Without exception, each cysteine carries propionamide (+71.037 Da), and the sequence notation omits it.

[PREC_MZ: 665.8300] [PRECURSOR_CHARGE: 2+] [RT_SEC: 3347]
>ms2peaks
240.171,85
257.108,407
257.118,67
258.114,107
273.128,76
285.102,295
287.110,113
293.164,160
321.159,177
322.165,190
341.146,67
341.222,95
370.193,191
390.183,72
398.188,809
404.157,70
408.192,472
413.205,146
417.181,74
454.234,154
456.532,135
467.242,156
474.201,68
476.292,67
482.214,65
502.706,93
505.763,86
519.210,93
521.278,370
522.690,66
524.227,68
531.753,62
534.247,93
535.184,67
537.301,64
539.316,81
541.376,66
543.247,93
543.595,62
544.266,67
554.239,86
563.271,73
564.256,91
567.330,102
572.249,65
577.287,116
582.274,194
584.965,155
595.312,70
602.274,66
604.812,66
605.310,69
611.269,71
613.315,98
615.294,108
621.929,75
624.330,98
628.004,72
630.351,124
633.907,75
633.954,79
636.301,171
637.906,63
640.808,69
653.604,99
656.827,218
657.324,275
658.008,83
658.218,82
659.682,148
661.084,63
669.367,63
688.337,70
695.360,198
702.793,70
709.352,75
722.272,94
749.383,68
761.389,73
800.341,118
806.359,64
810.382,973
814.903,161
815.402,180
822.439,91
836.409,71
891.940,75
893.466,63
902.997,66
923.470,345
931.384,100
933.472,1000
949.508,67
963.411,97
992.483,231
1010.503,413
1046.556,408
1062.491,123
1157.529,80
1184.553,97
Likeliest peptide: no confident match
Observed mass: 1329.645 Da

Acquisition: Sample from Homo sapiens. Sample conditions: material: cerebral cortex; clinical group: chronic traumatic encephalopathy; extract: sarkosyl-insoluble fraction. The proteins had been digested by trypsin. Spectra from timsTOF Pro.